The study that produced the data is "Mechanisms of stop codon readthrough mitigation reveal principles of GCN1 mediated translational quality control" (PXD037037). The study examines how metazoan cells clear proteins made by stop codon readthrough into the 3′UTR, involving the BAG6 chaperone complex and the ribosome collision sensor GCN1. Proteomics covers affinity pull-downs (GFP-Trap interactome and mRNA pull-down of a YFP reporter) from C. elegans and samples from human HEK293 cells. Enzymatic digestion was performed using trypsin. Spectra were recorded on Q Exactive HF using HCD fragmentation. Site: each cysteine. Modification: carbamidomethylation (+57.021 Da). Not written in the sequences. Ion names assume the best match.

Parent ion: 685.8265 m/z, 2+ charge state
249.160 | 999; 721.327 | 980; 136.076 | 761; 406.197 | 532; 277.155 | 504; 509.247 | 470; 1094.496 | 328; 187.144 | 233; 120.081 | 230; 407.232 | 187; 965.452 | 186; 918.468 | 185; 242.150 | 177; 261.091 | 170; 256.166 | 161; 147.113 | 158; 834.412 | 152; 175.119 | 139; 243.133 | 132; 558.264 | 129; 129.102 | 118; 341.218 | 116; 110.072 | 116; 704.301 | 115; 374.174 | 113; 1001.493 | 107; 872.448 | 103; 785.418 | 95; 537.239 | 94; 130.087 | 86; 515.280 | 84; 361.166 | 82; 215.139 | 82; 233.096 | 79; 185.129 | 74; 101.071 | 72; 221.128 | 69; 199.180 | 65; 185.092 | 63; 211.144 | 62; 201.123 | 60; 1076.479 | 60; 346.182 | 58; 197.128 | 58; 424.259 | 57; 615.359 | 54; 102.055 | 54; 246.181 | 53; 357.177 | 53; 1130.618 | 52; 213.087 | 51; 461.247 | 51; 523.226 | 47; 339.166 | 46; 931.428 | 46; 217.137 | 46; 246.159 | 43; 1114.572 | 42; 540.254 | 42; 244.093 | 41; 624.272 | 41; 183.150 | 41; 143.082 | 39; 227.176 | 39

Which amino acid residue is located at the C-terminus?
Y (tyrosine).

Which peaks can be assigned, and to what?
- immonium E, 102.055
- immonium Y, 136.076
- int IP-CO, 183.150
- int PD-CO, 185.092
- int IP, 211.144
- int PD, 213.087
- int IE-CO, 215.139
- int EM-CO, 233.096
- int IE, 243.133
- a2, 249.160
- int EM, 261.091
- b2, 277.155
- y6++, 361.166
- int IEM, 374.174
- b3, 406.197
- y4, 509.247
- b4, 537.239
- int PDNGR, 540.254
- y5, 624.272
- y6-NH3, 704.301
- y6, 721.327
- y7, 834.412
- y8, 965.452
- y9-H2O, 1076.479
- y9, 1094.496

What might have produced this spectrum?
{"YIEMIPDNGRY": "99%"}

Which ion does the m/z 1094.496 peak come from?
m/z 1094.496 is due to y9, that is, the last 9 residues (EMIPDNGRY), charge 1+.